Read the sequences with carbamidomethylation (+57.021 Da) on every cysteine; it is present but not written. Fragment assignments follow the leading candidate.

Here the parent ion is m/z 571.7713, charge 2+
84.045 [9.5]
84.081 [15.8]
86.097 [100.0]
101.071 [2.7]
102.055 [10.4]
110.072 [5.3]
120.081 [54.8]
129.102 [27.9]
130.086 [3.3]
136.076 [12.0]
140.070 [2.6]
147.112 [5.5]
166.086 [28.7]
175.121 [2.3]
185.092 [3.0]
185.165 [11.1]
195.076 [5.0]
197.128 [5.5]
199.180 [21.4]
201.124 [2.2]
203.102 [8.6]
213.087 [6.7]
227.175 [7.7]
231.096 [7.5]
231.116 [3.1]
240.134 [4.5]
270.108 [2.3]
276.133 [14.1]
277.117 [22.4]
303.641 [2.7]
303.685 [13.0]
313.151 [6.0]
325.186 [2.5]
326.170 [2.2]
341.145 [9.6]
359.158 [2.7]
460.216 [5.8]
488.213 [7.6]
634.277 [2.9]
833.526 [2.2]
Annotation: y1 +F at 166.086, b2 +ET at 231.096, b4 +GA at 359.158, b6 +FQ at 634.277, y2-H2O at 277.117, b2-H2O at 213.087, b3-H2O at 270.108, b4-H2O at 341.145, b5-H2O at 488.213, a1 at 102.055, a2 at 203.102, internal FQ at 276.133, imm(E-H2O) at 84.045, imm(L/I) at 86.097, imm(Q) at 101.071, imm(F) at 120.081
Candidate peptides:
  ETGAFQLTEF - 0.90
Formula: C52H75N11O18
Theoretical neutral mass: 1141.5292 Da
Matched intensity: 63%
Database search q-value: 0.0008
Protein's organism: Streptococcus mutans
Neutral mass: 1141.528 Da
Stretches of unproven order: E1-T2, G3-A4, F5-Q6, L7-E9

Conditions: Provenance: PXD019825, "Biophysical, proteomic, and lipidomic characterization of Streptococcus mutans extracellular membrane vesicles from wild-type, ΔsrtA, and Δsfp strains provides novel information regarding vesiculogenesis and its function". This one is from Streptococcus mutans serotype C. Streptococcus mutans wild type and deletion mutants of sortase A and the 4'-phosphopantetheinyl transferase Sfp were compared. These runs are the proteomes of cytoplasmic membrane preparations from each strain. The design tests how the gene deletions change the membrane proteome. Conditions of this sample: material: cytoplasmic membrane; medium: Terleckyj defined medium; genotype: wild type. Protein cleavage by trypsin. Which instrument? Q Exactive HF.